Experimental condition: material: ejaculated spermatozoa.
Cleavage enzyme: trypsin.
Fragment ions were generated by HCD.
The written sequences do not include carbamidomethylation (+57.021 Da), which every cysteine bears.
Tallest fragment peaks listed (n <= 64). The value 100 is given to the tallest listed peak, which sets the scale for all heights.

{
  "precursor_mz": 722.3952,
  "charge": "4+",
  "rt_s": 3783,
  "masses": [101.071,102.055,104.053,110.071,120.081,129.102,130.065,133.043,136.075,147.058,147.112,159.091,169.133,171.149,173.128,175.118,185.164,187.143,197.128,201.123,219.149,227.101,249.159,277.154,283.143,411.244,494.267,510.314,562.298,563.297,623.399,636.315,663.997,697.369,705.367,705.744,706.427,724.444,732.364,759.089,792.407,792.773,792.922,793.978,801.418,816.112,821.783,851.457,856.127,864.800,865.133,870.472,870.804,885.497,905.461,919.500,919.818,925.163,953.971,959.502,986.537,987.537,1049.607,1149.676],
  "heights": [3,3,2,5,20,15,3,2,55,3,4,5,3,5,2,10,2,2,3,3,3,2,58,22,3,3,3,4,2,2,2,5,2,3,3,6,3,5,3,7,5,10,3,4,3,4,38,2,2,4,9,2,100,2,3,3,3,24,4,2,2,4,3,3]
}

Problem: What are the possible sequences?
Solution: LYFSTCPFRQPLARPNTLTLVHVR
Match confidence: 99%

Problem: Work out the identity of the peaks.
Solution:
y(22)(3+) 870.804
a(2) 249.159
Y immonium 136.075
y(21)(3+) 821.783
y(23)(3+) 925.163
b(2) 277.154
F immonium 120.081
y(20)(3+) 792.773
y(1) 175.118
y(19)(3+) 759.089
y(18)(3+) 705.744
H immonium 110.071
y(6) 724.444
y(4) 510.314
y(14)(2+) 793.978
y(3) 411.244
y(6)-H2O 706.427
y(18)-NH3(2+) 1049.607
Q immonium 101.071
y(10) 1149.676
y(5) 623.399
C(cam) immonium 133.043

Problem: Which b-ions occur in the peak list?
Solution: b2.

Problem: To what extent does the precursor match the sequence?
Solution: theoretical_mz=722.3944; error=+1.0 ppm.

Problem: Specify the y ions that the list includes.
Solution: y1, y3, y4, y5, y6, y10, y14, y18, y19, y20, y21, y22 and y23.